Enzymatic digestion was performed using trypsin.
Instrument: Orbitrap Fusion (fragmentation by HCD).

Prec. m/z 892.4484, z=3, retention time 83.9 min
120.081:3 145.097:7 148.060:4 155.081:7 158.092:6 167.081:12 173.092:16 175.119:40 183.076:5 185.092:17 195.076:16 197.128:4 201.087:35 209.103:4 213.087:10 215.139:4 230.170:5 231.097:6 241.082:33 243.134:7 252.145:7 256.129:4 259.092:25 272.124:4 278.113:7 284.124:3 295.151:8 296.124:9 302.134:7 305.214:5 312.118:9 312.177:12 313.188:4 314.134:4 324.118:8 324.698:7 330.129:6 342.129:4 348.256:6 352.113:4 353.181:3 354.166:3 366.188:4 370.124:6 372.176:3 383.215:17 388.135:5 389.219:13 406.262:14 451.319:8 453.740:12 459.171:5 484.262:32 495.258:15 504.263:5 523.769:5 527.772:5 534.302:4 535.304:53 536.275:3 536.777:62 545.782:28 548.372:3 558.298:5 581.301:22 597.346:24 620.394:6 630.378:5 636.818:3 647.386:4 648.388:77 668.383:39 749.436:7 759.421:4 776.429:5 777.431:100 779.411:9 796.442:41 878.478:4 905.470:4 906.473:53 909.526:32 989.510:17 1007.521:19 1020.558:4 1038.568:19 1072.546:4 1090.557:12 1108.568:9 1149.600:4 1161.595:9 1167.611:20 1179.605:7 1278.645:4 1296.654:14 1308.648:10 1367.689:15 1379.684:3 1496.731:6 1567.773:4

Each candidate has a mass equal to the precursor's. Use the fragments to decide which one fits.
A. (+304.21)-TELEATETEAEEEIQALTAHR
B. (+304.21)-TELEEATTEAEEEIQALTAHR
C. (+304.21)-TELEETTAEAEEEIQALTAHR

C, peptide (+304.21)-TELEETTAEAEEEIQALTAHR. b and y ions that find a matching peak: 20 for A, 21 for B and 24 for C.

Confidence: 99%
Matched peaks:
* 145.097 = TA-CO internal
* 155.081 = TA-H2O internal
* 158.092 = y1-NH3
* 173.092 = TA internal
* 175.119 = y1
* 183.076 = AE-H2O internal
* 197.128 = LT-H2O internal
* 201.087 = AE internal
* 209.103 = AH internal
* 213.087 = ET-H2O internal
* 215.139 = LT internal
* 231.097 = ET internal
* 241.082 = EE-H2O internal
* 243.134 = EL internal
* 259.092 = EE internal
* 272.124 = AEA internal
* 284.124 = TAE-H2O internal
* 295.151 = y2-NH3
* 302.134 = TAE internal
* 305.214 = intact tag
* 312.118 = EAE-H2O internal
* 312.177 = y2
* 313.188 = IQA internal
* 330.129 = EAE internal
* 354.166 = ELE-H2O internal
* 366.188 = y3-NH3
* 370.124 = EEE-H2O internal
* 372.176 = ELE internal
* 383.215 = y3
* 388.135 = EEE internal
* 406.262 = b1
* 459.171 = EAEE internal
* 484.262 = y4
* 535.304 = b2
* 597.346 = y5
* 620.394 = a3
* 630.378 = b3-H2O
* 648.388 = b3
* 668.383 = y6
* 749.436 = a4
* 759.421 = b4-H2O
* 777.431 = b4
* 779.411 = y7-NH3
* 796.442 = y7
* 878.478 = a5
* 906.473 = b5
* 909.526 = y8
* 989.510 = b6-H2O
* 1007.521 = b6
* 1020.558 = y9-H2O
* 1038.568 = y9
* 1090.557 = b7-H2O
* 1108.568 = b7
* 1149.600 = y10-H2O
* 1161.595 = b8-H2O
* 1167.611 = y10
* 1179.605 = b8
* 1278.645 = y11-H2O
* 1296.654 = y11
* 1308.648 = b9
* 1367.689 = y12
* 1379.684 = b10
* 1496.731 = y13
* 1567.773 = y14